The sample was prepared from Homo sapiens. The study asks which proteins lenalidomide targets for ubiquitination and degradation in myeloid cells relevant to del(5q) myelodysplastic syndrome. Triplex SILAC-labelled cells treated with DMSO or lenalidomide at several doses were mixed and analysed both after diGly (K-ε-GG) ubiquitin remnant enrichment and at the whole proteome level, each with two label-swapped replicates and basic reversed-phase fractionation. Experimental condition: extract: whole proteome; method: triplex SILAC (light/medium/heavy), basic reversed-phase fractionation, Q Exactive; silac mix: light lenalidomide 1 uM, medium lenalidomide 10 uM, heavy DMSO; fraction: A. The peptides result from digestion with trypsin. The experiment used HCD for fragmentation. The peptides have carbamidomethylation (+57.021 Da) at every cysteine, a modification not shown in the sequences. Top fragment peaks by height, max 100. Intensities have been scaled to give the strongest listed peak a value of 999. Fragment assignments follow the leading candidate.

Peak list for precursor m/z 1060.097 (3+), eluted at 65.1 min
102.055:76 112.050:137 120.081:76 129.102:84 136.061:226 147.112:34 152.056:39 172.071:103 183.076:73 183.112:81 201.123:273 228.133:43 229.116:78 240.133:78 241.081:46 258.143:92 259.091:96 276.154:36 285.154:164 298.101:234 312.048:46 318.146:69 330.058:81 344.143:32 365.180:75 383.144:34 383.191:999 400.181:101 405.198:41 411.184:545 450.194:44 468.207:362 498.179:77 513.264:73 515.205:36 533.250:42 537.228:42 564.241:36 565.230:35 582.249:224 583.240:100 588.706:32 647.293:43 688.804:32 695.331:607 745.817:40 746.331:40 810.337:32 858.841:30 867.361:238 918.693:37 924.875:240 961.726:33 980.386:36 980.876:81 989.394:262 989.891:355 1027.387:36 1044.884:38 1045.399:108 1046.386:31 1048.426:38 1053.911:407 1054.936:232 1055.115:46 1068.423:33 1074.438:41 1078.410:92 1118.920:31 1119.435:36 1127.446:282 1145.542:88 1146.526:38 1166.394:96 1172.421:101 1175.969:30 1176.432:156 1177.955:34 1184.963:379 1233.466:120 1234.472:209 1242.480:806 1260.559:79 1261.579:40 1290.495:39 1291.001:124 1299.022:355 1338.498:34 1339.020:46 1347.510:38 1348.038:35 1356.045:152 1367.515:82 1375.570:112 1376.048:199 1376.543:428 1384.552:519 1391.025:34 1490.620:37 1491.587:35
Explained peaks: y(1) +K at 147.112, y(2) +E at 276.154, y(3) +E at 405.198, y(4) +Q at 533.250, y(5) +N at 647.293, y(9) at 1145.542, y(10) +D at 1260.559, y(12) +DD at 1490.620, y(12)^2 at 745.817, y(13)^2 +E at 810.337, y(14)^2 +N at 867.361, y(15)^2 +D at 924.875, y(16)^2 +E at 989.394, y(17)^2 +E at 1053.911, y(18)^2 +F at 1127.446, y(19)^2 +D at 1184.963, y(20)^2 +D at 1242.480, y(21)^2 +L at 1299.022, y(22)^2 +N at 1356.045, y(23)^2 +G at 1384.552, b(2) +(-17.03)-QA at 183.076, b(3) +D at 298.101, b(4) +I at 411.184, b(5) +G at 468.207, b(6) +N at 582.249, b(7) +L at 695.331, y(1)-18 at 129.102, y(2)-18 at 258.143, y(6)-17^2 at 365.180, y(14)-17^2 at 858.841, y(16)-18^2 at 980.386, y(16)-17^2 at 980.876, y(17)-17^2 at 1045.399, y(18)-17^2 at 1118.920, y(19)-18^2 at 1175.969, y(19)-17^2 at 1176.432, y(20)-18^2 at 1233.466, y(21)-17^2 at 1290.495, y(22)-17^2 at 1347.510, y(23)-17^2 at 1376.048, b(5)-18 at 450.194, b(6)-18 at 564.241, b(6)-17 at 565.230, a(4) at 383.191, internal-GN at 172.071, internal-DI-28 at 201.123, internal-NL at 228.133, internal-DI at 229.116, internal-EE-18 at 241.081, internal-EE at 259.091, internal-IGN at 285.154, internal-LDD at 344.143, internal-DIGN at 400.181, E immonium at 102.055, F immonium at 120.081, y(16)^2 13C at 989.891, y(23)-17^2 13C at 1376.543
Possible identities:
- (-17.03)-QADIGNLDDFEEDNEDDDENRVNQEEK (99%)
Mods: cyclisation to pyroglutamate on the N-terminus; Chemical formula: C127H188N36O60; Monoisotopic mass: 3177.2766 Da; Matched intensity: 78%; Bonds covered: 21 of 26; Observed mass: 3177.269 Da; Order not fixed by the main ion series: Q1-A2, E19-V22